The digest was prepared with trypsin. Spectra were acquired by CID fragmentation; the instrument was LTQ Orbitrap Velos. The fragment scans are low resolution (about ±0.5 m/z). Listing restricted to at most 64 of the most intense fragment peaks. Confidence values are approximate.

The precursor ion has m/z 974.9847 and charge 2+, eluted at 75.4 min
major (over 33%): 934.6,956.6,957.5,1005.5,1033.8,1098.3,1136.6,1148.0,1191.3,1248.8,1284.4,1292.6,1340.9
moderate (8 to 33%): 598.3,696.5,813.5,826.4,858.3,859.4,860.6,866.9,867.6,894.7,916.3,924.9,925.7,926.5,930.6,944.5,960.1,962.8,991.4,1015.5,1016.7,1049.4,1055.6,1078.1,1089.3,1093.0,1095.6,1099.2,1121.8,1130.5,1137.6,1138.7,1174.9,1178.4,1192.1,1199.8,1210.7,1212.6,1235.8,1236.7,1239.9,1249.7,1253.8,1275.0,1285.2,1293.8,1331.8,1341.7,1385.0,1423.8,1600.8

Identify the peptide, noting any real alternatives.
EVALLMGVMADELDLDSK
Reliability: almost certain
Also possible: n/a

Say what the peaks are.
y8	934.6
y9	1005.5
y10	1136.6
y12	1292.6
y13	1423.8
b8	813.5
b9	944.5
b10	1015.5
b11	1130.5
b15	1600.8
b7-H2O	696.5
b9-H2O	926.5
y10 iso1	1137.6
y12 iso1	1293.8